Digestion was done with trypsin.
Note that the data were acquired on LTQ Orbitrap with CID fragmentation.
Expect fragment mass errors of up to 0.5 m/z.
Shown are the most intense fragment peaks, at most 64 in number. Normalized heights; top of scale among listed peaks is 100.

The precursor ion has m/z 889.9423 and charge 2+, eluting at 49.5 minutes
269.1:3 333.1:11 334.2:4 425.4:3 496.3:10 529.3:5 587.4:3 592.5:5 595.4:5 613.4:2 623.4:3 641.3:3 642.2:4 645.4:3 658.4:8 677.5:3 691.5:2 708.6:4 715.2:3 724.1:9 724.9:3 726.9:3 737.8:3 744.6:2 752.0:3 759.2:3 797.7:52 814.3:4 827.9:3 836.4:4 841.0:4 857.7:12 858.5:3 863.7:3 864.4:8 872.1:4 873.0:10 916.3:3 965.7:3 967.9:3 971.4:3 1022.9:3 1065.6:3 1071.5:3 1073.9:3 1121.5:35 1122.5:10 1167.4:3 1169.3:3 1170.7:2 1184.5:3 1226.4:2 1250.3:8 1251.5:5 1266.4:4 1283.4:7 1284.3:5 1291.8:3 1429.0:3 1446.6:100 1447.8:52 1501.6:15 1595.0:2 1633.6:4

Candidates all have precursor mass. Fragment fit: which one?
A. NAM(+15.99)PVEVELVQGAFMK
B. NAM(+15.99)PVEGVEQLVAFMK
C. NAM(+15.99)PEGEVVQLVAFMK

Option B.

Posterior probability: 99%
Fragment annotation: 333.1 -> b3, 496.3 -> y4, 529.3 -> b5, 595.4 -> y5, 641.3 -> b6-NH3, 715.2 -> b7, 724.1 -> y13++, 797.7 -> y14++, 814.3 -> b8, 836.4 -> y7, 1071.5 -> b10, 1121.5 -> y10, 1122.5 -> y10 iso1, 1167.4 -> b11-NH3, 1184.5 -> b11, 1250.3 -> y11, 1251.5 -> y11 iso1, 1283.4 -> b12, 1284.3 -> b12 iso1, 1446.6 -> y13, 1447.8 -> y13 iso1, 1501.6 -> b14